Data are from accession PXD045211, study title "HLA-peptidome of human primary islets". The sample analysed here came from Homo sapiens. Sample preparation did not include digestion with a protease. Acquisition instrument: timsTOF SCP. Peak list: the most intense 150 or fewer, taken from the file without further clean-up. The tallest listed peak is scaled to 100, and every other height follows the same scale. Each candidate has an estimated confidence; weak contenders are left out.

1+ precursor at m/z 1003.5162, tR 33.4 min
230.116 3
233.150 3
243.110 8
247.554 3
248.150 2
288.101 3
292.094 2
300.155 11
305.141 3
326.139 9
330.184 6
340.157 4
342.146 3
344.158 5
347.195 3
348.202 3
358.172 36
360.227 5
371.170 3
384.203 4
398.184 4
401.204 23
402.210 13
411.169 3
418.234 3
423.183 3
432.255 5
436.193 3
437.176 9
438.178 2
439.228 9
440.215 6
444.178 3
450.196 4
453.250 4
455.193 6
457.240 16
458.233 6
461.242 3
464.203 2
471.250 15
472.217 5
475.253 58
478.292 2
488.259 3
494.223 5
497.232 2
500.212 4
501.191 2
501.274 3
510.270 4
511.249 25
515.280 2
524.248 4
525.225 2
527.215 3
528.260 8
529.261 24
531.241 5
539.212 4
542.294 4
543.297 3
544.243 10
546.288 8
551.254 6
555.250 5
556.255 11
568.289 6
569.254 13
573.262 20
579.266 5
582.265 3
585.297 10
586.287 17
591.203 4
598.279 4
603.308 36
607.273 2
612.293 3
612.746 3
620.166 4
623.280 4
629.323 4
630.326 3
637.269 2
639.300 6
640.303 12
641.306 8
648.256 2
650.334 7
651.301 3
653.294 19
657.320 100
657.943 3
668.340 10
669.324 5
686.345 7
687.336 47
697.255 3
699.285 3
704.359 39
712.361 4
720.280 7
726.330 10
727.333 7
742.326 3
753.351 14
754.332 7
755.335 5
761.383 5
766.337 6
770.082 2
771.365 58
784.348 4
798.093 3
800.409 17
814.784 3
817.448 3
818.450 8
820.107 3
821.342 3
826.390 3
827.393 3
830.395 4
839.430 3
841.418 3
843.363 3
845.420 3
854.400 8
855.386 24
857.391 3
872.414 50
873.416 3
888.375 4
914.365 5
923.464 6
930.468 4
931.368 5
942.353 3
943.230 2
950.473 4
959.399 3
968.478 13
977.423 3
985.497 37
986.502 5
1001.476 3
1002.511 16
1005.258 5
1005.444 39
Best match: DAITQQNTI [99%]
Modifications: none
Theoretical neutral mass: 1002.4982 Da
Error: +10.7 ppm
Share of listed intensity explained: 58%
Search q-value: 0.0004
Taxon: Homo sapiens
Measured neutral mass: 1002.509 Da
Fragment annotation: 230.116 -> int(TQ), 233.150 -> y2, 243.110 -> int(QN), 300.155 -> b3, 340.157 -> int(TQQ-H2O), 344.158 -> int(QNT), 347.195 -> y3, 358.172 -> int(TQQ), 371.170 -> int(QQN), 401.204 -> b4, 402.210 -> b4 isotope, 457.240 -> y4-H2O, 471.250 -> int(ITQQ), 472.217 -> int(TQQN), 475.253 -> y4, 501.274 -> a5, 511.249 -> b5-H2O, 529.261 -> b5, 585.297 -> y5-H2O, 586.287 -> y5-NH3, 603.308 -> y5, 629.323 -> a6, 630.326 -> a6 isotope, 640.303 -> b6-NH3, 641.306 -> b6-NH3 isotope, 657.320 -> b6, 686.345 -> y6-H2O, 687.336 -> y6-NH3, 704.359 -> y6, 753.351 -> b7-H2O, 754.332 -> b7-NH3, 755.335 -> b7-NH3 isotope, 771.365 -> b7, 800.409 -> y7-NH3, 817.448 -> y7, 854.400 -> b8-H2O, 855.386 -> b8-NH3, 872.414 -> b8, 873.416 -> b8 isotope, 985.497 -> precursor-H2O, 986.502 -> precursor-H2O isotope